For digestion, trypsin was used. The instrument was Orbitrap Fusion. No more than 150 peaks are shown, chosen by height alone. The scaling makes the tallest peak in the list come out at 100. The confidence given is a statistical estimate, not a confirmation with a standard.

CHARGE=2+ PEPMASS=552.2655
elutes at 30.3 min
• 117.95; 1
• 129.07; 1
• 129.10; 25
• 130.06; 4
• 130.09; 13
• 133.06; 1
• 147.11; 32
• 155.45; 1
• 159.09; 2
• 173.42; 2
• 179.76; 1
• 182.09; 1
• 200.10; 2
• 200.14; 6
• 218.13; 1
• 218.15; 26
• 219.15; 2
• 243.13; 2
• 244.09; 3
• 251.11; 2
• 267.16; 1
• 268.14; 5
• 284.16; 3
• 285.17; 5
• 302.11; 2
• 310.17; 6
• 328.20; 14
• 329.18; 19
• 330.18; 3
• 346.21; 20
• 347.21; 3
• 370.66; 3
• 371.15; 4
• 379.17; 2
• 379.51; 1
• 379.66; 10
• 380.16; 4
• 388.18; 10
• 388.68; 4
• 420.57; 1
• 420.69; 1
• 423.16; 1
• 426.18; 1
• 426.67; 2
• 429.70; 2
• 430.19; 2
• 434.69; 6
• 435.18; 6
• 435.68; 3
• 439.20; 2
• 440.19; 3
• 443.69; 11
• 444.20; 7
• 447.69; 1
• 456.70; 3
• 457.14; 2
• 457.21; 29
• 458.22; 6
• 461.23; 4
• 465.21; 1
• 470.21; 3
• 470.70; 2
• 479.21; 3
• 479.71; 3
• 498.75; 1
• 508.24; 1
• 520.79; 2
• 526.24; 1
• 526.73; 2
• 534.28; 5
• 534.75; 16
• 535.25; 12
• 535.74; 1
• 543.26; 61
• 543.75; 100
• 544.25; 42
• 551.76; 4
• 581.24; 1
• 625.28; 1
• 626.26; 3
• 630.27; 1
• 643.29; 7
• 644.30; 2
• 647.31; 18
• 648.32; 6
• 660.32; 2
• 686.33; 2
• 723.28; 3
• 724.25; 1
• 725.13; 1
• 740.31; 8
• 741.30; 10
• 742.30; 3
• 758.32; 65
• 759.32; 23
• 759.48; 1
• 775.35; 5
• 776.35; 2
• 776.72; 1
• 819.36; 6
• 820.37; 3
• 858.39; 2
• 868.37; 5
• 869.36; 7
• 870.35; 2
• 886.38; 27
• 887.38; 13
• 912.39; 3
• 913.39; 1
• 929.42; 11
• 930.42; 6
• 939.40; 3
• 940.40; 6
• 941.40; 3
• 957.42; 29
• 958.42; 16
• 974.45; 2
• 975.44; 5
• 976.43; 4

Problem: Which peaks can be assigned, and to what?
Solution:
129.10 y(1)-18
130.09 y(1)-17
147.11 y(1)
159.09 imm. W
200.10 QA internal
200.14 y(2)-18
218.15 y(2)
219.15 y(2) isotope
244.09 DQ internal
267.16 b(2)-18
268.14 b(2)-17
285.17 b(2)
302.11 DW internal
328.20 y(3)-18
329.18 y(3)-17
330.18 y(3)-17 isotope
346.21 y(3)
347.21 y(3) isotope
370.66 b(6)-18^2
371.15 b(6)-17^2
379.66 b(6)^2
380.16 b(6)^2 isotope
434.69 b(7)-18^2
435.18 b(7)-17^2
435.68 b(7)-17^2 isotope
439.20 b(4)-18
440.19 b(4)-17
443.69 b(7)^2
444.20 b(7)^2 isotope
457.21 b(4)
458.22 b(4) isotope
461.23 y(4)
470.21 b(8)-18^2
470.70 b(8)-17^2
479.21 b(8)^2
543.26 precursor-18^2
543.75 precursor-17^2
544.25 precursor-17^2 isotope
625.28 b(5)-18
626.26 b(5)-17
643.29 b(5)
644.30 b(5) isotope
647.31 y(5)
648.32 y(5) isotope
740.31 b(6)-18
741.30 b(6)-17
758.32 b(6)
759.32 b(6) isotope
819.36 y(7)
820.37 y(7) isotope
858.39 a(7)
868.37 b(7)-18
869.36 b(7)-17
870.35 b(7)-17 isotope
886.38 b(7)
887.38 b(7) isotope
929.42 a(8)
930.42 a(8) isotope
939.40 b(8)-18
940.40 b(8)-17
941.40 b(8)-17 isotope
957.42 b(8)
958.42 b(8) isotope

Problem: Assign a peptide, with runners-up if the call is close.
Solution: QRGDWDQAK
Confidence: high, 99%

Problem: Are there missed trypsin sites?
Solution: 1, C-terminal to R2.

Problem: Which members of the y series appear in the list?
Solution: y1, y2, y3, y4, y5 and y7.

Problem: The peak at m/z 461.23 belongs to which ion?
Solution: mz=461.23; ion=y(4); description=the last 4 residues (DQAK), charge 1+

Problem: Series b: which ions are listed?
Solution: b2, b4, b5, b6, b7 and b8.